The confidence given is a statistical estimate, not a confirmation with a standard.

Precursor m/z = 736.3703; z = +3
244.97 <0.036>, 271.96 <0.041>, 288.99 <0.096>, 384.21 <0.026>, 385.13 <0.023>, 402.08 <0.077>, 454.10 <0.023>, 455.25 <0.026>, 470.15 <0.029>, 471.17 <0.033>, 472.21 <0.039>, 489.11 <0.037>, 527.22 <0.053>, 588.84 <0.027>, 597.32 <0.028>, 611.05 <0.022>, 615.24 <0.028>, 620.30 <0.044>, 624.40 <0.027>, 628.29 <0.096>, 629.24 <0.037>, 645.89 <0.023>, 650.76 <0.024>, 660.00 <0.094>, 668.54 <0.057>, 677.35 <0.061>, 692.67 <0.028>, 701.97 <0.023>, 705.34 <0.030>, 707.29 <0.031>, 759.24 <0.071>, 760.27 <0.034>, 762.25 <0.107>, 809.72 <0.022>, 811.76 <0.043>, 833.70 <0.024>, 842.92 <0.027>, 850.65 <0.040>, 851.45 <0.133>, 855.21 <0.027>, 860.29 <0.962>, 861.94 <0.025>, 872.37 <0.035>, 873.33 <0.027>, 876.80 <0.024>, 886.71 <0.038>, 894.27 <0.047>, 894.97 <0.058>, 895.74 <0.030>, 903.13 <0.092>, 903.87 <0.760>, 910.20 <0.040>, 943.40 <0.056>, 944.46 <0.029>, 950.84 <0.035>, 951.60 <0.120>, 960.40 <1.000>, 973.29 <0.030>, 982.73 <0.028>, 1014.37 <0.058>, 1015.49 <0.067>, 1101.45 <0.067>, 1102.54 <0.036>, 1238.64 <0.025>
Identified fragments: {"244.97": "y2", "470.15": "y4", "527.22": "y5", "628.29": "y6", "759.24": "y7", "872.37": "y8", "943.40": "y9", "1014.37": "y10", "1101.45": "y11", "1238.64": "y12", "762.25": "y15^2", "903.87": "y18^2", "960.40": "y19^2", "288.99": "b2", "402.08": "b3", "489.11": "b4", "597.32": "b11^2", "271.96": "b2-17", "471.17": "b4-18", "660.00": "b13-17^2", "860.29": "y17^2 or b17-18^2", "629.24": "y6+i", "760.27": "y7+i", "944.46": "y9+i", "1102.54": "y11+i"}
Top hit: C[Carbamidomethyl]QLSPVGLNHSAALMTGPKPE [0.99]
PTMs: carbamidomethylation on C1
Calculated mass: 2206.0875 Da
Precursor error: +0.7 ppm
Matched intensity: 72%
Bonds covered: 14 of 20
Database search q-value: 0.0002
Protein match: Probable mitochondrial import receptor subunit tom40 (tom40, O13656)
Location: 242-262
Organism: Schizosaccharomyces pombe

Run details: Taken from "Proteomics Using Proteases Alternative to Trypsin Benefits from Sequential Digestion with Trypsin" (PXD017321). Sample origin: Schizosaccharomyces pombe OY26. Cells lysed in RIPA with protease inhibitors, short in-gel run on 4-12% Bis-Tris gel, reduction/alkylation, in-gel digestion (AspN or GluC, 16 h), C18 StageTip desalting; nanoLC C18 110 min gradient, Orbitrap Elite, top-20 CID in ion trap. Experimental condition: strain: oy26; material: whole cell lysate; extract: in-gel digest with GluC. Enzymatic digestion was performed using Glu-C. Mass spectrometer LTQ Orbitrap Elite, fragmentation CID. MS2 resolution: low (0.5 m/z tolerance).